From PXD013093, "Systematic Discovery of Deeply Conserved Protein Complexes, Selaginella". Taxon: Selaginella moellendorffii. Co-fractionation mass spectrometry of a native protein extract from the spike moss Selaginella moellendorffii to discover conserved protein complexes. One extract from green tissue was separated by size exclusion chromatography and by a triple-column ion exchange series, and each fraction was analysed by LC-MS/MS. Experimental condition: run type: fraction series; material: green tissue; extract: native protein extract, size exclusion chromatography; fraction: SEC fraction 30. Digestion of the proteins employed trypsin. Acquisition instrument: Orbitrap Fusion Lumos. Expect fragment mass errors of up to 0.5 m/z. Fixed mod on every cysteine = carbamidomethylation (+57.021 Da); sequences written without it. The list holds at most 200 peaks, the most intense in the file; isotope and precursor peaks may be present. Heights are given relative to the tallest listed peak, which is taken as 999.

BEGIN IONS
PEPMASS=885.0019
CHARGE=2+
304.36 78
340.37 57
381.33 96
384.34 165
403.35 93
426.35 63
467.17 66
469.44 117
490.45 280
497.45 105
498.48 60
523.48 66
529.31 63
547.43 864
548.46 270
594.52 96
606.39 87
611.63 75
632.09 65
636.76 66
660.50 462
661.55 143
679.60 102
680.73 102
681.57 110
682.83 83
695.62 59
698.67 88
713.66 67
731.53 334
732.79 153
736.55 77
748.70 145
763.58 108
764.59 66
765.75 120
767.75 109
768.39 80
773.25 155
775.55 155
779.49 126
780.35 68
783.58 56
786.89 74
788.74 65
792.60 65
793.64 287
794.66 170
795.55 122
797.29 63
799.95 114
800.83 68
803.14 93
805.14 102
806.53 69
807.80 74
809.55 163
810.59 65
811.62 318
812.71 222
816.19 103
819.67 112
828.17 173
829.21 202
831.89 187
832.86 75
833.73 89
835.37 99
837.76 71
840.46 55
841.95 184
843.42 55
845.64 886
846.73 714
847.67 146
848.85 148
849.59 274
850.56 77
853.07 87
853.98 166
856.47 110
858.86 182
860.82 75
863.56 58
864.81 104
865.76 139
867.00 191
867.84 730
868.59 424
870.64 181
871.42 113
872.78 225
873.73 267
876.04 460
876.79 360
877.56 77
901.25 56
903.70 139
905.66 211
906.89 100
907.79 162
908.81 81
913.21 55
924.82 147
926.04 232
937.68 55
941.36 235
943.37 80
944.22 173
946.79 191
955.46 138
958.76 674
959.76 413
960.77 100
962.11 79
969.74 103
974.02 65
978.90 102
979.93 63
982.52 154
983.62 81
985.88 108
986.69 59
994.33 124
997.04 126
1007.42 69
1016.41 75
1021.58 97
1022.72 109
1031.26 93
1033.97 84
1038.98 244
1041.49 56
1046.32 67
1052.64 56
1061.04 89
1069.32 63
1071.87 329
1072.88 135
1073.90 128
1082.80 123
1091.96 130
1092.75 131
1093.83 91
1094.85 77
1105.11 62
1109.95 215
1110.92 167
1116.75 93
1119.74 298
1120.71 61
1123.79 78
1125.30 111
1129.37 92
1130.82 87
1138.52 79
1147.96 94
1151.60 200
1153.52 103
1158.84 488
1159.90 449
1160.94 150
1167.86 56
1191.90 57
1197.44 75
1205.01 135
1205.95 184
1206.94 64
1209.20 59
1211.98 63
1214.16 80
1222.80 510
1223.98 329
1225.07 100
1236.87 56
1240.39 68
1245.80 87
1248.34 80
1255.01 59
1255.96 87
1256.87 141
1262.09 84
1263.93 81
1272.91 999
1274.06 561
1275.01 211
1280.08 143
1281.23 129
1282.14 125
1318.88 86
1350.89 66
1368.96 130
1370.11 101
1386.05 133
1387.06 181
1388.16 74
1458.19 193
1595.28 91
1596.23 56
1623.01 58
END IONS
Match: LGAAAINSILNALGSVER (confident)
Mods: none | Molecular formula: C76H133N23O25 | Error: +2.8 ppm | Explained intensity: 35% | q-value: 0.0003 | Neutral mass: 1767.989 Da | Order not shown by the fragments: L1-A5, E17-R18
Annotated peaks: 304.36: y2 | 384.34: b5 | 403.35: y3 | 469.44: a6 | 490.45: y4 | 497.45: b6 | 547.43: y5 | 548.46: y5 iso1 | 594.52: b7-NH3 | 611.63: b7 | 660.50: y6 | 661.55: y6 iso1 | 681.57: b8-NH3 | 698.67: b8 | 731.53: y7 | 793.64: b9-H2O | 811.62: b9 | 845.64: y8 | 876.04: p-H2O^2 | 958.76: y9 | 959.76: y9 iso1 | 1071.87: y10 | 1072.88: y10 iso1 | 1092.75: b12-NH3 | 1093.83: b12-NH3 iso1 | 1158.84: y11 | 1159.90: y11 iso1 | 1222.80: b13 | 1223.98: b13 iso1 | 1272.91: y12 | 1274.06: y12 iso1 | 1368.96: y13-NH3 | 1370.11: y13-NH3 iso1 | 1386.05: y13